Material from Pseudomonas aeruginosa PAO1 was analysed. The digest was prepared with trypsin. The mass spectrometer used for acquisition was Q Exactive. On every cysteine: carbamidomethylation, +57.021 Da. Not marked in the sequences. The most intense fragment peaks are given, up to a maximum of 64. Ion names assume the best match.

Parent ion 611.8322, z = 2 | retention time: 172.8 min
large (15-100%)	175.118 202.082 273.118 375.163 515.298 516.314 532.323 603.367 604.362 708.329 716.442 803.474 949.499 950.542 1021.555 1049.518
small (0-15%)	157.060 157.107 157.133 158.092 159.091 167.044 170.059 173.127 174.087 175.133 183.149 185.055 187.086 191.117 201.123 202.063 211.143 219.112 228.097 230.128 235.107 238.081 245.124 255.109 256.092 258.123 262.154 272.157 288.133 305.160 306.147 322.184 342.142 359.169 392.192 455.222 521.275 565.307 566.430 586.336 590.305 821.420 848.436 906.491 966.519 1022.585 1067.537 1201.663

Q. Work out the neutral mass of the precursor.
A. From (m/z − 1.00728) × 2 we get 1221.650 Da.

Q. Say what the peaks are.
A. 175.118 [y_1], 322.184 [y_2], 532.323 [y_4], 716.442 [y_6], 803.474 [y_7], 950.542 [y_8], 202.082 [b_2], 273.118 [b_3], 157.107 [y_1-18], 158.092 [y_1-17], 305.160 [y_2-17], 515.298 [y_4-17], 586.336 [y_5-17], 185.055 [b_2-17], 255.109 [b_3-18], 256.092 [b_3-17], 174.087 [a_2], 245.124 [a_3], 173.127 [internal SL-28], 183.149 [internal PL-28], 191.117 [internal AF-28], 201.123 [internal SL], 211.143 [internal PL], 219.112 [internal AF], 235.107 [internal FS], 272.157 [internal SLA]

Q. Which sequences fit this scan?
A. SNAFSLAPLFR [confident]

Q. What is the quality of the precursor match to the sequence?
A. With a calculated m/z of 611.8326, the error comes to -0.6 ppm.

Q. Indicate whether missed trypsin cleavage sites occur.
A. The peptide contains none.

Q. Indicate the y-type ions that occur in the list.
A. y1, y2, y4, y6, y7 and y8.

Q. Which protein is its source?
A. Heat-shock protein IbpA (ibpA, Q9HZ98), residues 2 to 12.